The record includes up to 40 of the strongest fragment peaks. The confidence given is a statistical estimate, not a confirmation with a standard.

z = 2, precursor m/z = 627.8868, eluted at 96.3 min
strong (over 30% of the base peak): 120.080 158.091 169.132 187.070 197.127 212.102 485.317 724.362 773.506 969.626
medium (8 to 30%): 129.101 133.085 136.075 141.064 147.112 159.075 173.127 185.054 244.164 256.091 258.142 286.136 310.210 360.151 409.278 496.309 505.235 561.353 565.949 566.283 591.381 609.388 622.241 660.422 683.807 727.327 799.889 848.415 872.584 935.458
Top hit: DAVPVLVSLLTK [0.99]
Mods: none; Chemical formula: C58H103N13O17; Intensity explained: 65%; Bond coverage: 7 of 11; Observed mass: 1253.759 Da
Peak assignments: 147.112 is y(1), 561.353 is y(5), 660.422 is y(6), 773.506 is y(7), 872.584 is y(8), 969.626 is y(9), 485.317 is y(9)++, 187.070 is b(2), 286.136 is b(3), 129.101 is y(1)-H2O, 159.075 is a(2), 258.142 is a(3), 169.132 is internal-VP-CO, 197.127 is internal-VP, 310.210 is internal-PVL, 409.278 is internal-VPVL, 496.309 is internal-PVLVS, 609.388 is internal-PVLVSL

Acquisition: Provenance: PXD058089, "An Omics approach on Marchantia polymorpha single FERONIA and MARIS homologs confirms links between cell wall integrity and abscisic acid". The material is from Marchantia polymorpha. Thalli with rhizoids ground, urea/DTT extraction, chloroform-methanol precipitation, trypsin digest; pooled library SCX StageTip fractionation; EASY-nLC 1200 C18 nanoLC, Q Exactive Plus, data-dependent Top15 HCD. Sample conditions: run type: fraction series; material: thallus with rhizoids; pooled conditions: Tak-1, Tak-2, Mpfer-1, Mpmri-1; extract: strong cation exchange fractionation; fraction: SCX fraction 5. Protease used: trypsin. Instrument used: Q Exactive Plus. Fragmentation used: HCD.